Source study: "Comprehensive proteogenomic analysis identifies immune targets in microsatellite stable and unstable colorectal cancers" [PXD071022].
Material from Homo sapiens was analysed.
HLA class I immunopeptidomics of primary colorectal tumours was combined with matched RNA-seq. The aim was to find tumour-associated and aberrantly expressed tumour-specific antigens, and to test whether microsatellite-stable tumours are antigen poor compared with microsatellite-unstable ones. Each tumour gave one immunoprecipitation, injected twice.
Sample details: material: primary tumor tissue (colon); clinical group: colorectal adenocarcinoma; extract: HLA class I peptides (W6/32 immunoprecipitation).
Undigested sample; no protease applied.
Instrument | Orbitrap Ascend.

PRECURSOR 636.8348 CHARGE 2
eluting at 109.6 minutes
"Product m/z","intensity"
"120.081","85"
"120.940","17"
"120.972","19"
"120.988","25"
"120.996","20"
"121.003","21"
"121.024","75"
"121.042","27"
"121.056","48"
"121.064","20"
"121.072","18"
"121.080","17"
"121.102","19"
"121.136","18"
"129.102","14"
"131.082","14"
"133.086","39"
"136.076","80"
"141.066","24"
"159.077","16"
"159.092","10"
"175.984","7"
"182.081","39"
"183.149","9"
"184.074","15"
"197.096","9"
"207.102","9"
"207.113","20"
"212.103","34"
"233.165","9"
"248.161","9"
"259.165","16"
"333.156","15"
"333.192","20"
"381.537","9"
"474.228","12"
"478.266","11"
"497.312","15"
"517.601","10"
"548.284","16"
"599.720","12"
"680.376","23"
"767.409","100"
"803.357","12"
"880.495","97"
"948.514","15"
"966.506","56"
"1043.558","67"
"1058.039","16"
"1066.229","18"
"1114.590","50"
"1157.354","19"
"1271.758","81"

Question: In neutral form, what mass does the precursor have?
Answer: Mass (neutral) 1271.655 Da, computed as (m/z − 1.00728) × 2.

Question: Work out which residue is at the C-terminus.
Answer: Residue: lysine (K).

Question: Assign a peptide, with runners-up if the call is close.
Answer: GTAYLSSFLWK [99%]

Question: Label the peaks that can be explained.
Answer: 767.41 y6, 880.50 y7, 120.08 immonium F, 136.08 immonium Y, 1043.56 y8, 1114.59 y9, 212.10 b3-H2O, 141.07 b2-H2O, 680.38 y5, 333.19 y2, 159.08 b2, 131.08 a2, 129.10 y1-H2O, 159.09 immonium W